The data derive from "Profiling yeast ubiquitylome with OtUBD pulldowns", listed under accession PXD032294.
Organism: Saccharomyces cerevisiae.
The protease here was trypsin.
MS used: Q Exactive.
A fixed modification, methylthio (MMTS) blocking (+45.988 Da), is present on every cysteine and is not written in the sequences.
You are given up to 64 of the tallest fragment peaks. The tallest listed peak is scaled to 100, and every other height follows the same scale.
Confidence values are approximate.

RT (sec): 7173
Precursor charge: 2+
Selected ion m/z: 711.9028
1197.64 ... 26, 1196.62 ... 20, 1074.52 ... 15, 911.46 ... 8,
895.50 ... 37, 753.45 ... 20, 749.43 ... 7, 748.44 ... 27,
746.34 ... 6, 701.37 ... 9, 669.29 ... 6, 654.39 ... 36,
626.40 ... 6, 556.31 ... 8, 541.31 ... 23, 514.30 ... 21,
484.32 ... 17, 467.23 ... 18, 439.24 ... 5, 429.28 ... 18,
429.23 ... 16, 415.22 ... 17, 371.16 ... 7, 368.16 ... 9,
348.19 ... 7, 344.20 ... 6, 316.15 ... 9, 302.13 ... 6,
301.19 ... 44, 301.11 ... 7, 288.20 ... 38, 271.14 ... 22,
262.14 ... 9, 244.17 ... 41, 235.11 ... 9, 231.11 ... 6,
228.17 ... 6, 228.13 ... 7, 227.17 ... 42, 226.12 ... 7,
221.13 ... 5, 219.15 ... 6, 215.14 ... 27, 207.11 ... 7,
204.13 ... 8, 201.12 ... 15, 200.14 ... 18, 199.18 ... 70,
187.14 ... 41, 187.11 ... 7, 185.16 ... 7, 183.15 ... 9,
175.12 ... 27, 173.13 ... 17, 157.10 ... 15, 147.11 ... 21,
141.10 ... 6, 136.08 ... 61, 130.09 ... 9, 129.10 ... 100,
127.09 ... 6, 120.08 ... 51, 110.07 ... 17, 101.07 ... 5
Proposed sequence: LLSDVFGYVKPGK (very strong)
Elemental formula: C68H107N15O18; Calculated monoisotopic mass: 1421.7919 Da; Explained intensity: 49%; Bond coverage: 8 of 12; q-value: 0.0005; Protein: ATP-dependent permease PDR12 (PDR12, Q02785); Residues: 860-872; Order not fixed by the main ion series: S3-D4, G7-V9
Peak assignments:
ion	m/z
y1-H2O	129.10
a2	199.18
Imm-Y	136.08
Imm-F	120.08
y3	301.19
b2	227.17
y8	895.50
y7	748.44
y1	147.11
y11	1196.62
internal-VFGY	467.23
y4	429.28
internal-LSDV	415.22
b4	429.23
internal-LSD	316.15
y1-NH3	130.09
internal-FGY	368.16
y2	204.13
y2-NH3	187.11
internal-SDV	302.13